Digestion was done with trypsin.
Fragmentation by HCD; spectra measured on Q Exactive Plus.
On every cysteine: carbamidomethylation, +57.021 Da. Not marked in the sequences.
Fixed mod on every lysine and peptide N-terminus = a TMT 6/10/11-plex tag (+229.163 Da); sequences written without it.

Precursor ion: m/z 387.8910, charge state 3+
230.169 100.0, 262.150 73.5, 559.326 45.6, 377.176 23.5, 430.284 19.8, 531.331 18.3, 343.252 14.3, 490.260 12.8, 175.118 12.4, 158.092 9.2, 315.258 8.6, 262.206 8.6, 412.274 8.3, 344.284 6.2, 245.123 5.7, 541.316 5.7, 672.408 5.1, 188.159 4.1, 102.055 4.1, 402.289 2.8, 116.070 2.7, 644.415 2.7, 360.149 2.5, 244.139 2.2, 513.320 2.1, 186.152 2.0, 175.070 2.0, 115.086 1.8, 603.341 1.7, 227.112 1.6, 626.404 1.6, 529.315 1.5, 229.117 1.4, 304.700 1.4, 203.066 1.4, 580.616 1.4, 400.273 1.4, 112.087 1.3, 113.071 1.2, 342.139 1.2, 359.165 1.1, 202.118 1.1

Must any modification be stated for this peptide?
No, none to report.

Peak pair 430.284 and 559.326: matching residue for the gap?
gap=129.042; residue=glutamate (E); residue mass=129.043

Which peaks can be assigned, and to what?
| m/z | ion |
|---|---|
| 102.055 | E immonium |
| 112.087 | R-NH3 immonium |
| 158.092 | y1-NH3 |
| 175.070 | internal-DS-CO |
| 175.118 | y1 |
| 203.066 | internal-DS |
| 229.117 | internal-ID |
| 230.169 | tag ion |
| 244.139 | y2-H2O |
| 245.123 | y2-NH3 |
| 262.150 | y2 |
| 315.258 | a1 |
| 343.252 | b1 |
| 359.165 | y3-H2O |
| 360.149 | y3-NH3 |
| 377.176 | y3 |
| 402.289 | a2 |
| 412.274 | b2-H2O |
| 430.284 | b2 |
| 490.260 | y4 |
| 531.331 | a3 |
| 541.316 | b3-H2O |
| 559.326 | b3 |
| 603.341 | y5 |
| 644.415 | a4 |
| 672.408 | b4 |

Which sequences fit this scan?
* ISEIIDSR (prob. 0.99)

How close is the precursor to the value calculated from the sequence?
Expected m/z 387.8941; deviation -7.9 ppm.

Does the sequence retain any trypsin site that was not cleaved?
None present.

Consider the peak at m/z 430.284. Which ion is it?
For m/z 430.284, the assignment is b2: the first 2 residues (IS), charge 1+.

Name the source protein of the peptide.
Phosphatidylinositol 3-kinase regulatory subunit alpha (Pik3r1, P26450), residues 535 to 542.